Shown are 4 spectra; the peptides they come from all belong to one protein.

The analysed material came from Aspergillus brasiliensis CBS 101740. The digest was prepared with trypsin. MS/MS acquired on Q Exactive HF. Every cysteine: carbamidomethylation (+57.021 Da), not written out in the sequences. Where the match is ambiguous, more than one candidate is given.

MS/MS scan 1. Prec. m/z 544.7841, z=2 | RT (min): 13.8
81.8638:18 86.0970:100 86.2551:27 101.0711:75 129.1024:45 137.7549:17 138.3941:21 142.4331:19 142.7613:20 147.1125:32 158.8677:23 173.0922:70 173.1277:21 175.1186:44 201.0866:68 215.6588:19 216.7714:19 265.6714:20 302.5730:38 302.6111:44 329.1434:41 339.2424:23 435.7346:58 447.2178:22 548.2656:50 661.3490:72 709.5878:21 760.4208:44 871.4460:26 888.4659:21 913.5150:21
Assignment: AEQVLTNADK (prob. 99%)
Labelled peaks:
86.0970  imm. L/I
101.0711  imm. Q
129.1024  y1-H2O
147.1125  y1
173.0922  a2
201.0866  b2
329.1434  b3
435.7346  y8-H2O²⁺
447.2178  y4
548.2656  y5
661.3490  y6
760.4208  y7
871.4460  y8-NH3

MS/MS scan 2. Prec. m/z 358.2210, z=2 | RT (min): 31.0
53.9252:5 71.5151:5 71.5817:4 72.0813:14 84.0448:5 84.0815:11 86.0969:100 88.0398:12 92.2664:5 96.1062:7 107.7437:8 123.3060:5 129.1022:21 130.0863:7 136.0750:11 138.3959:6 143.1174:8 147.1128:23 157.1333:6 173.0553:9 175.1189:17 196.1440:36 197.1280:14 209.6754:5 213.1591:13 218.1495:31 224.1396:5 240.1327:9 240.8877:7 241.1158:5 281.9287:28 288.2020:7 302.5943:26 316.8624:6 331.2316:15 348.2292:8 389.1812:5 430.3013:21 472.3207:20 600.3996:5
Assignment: DGLVLAK (prob. 99%)
Labelled peaks:
72.0813  imm. V
84.0815  imm. K-NH3
86.0969  imm. L/I
88.0398  a1
129.1022  y1-H2O
130.0863  y1-NH3
147.1128  y1
173.0553  b2
213.1591  internal-LV
218.1495  y2
331.2316  y3
430.3013  y4

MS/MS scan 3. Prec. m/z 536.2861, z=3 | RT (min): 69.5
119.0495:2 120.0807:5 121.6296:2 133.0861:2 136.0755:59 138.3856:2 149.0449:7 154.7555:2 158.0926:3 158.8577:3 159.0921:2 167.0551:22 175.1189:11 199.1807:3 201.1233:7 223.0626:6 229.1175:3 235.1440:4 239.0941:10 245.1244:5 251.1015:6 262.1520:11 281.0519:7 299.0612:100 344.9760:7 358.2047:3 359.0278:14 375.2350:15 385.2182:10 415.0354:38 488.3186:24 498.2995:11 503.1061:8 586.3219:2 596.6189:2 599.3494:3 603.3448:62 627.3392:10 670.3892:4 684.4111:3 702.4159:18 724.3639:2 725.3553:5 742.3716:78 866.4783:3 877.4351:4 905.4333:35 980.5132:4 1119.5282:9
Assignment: RVELEDYVDLISR (prob. 99%)
Labelled peaks:
120.0807  b2-NH3²⁺
136.0755  imm. Y
158.0926  y1-NH3
175.1189  y1
201.1233  internal-IS
229.1175  internal-VE
245.1244  y2-NH3
262.1520  y2
358.2047  y3-NH3
375.2350  y3
385.2182  b3
488.3186  y4
498.2995  b4
586.3219  y5-NH3
599.3494  a5
603.3448  y5
627.3392  b5
702.4159  y6
724.3639  b6-H2O
742.3716  b6
877.4351  a7
905.4333  b7
980.5132  y8
1119.5282  b9

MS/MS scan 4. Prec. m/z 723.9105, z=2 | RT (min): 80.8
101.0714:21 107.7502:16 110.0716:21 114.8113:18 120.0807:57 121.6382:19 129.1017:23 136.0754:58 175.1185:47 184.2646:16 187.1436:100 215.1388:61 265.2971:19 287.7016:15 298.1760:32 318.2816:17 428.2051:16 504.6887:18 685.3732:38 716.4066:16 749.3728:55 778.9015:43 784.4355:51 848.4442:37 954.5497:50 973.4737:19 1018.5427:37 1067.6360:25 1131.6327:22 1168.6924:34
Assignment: TLTLGLVWQLM[+15.9949]R (prob. 99%)
Labelled peaks:
101.0714  imm. Q
175.1185  y1
187.1436  a2
215.1388  b2
298.1760  b3-H2O
685.3732  y5-CH4SO
749.3728  y5
848.4442  y6
954.5497  y8-CH4SO
1018.5427  y8
1067.6360  y9-CH4SO
1131.6327  y9

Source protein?
Fimbrin (ASPBRDRAFT_59044, A0A1L9U7G7).

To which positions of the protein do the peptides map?
RVELEDYVDLISR (73-85), DGLVLAK (177-183), AEQVLTNADK (349-358), TLTLGLVWQLMR (507-518).

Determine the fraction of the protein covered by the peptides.
Coverage by residue: 42 of 647 (6%).